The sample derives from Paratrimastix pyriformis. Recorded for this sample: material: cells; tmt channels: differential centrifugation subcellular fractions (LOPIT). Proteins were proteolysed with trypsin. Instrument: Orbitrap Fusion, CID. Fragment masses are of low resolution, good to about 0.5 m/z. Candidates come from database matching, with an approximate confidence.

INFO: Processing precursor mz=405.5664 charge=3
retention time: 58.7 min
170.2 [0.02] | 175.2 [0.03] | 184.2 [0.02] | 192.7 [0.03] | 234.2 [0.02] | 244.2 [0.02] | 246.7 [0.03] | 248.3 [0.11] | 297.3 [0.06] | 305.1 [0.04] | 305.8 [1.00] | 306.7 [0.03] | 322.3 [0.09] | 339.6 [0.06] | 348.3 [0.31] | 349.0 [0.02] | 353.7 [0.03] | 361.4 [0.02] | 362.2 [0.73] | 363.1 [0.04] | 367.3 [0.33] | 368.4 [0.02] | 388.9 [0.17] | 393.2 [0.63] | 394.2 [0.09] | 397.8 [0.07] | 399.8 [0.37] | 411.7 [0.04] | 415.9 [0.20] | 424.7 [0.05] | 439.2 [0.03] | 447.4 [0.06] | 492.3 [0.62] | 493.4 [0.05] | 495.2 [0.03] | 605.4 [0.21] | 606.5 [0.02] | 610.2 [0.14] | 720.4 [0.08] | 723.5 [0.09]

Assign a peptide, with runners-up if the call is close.
(+229.16)-HQDLVAFR
Probability: 0.99
Alternative assignments: nothing close

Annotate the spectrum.
175.2 [y(1)] | 322.3 [y(2)] | 393.2 [y(3)] | 492.3 [y(4)] | 246.7 [y(4)^2] | 605.4 [y(5)] | 720.4 [y(6)] | 424.7 [y(7)^2] | 367.3 [b(1)] | 495.2 [b(2)] | 248.3 [b(2)^2] | 610.2 [b(3)] | 305.8 [b(3)^2] | 723.5 [b(4)] | 362.2 [b(4)^2] | 447.4 [b(6)^2] | 305.1 [y(2)-NH3] | 415.9 [y(7)-H2O^2] | 399.8 [prec-H2O^3] | 368.4 [b(1)+i] | 394.2 [y(3)+i] | 493.4 [y(4)+i] | 606.5 [y(5)+i]

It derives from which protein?
U4/U6.U5 tri-snRNP-associated protein 1 (PAPYR_5853, A0ABQ8UGU2), residues 139 to 146; it is shared, with other genes numbering 1.

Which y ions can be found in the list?
y1, y2, y3, y4, y5, y6 and y7.

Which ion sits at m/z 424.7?
The ion observed at m/z 424.7 is y(7)^2. It represents the last 7 residues (QDLVAFR), charge 2+.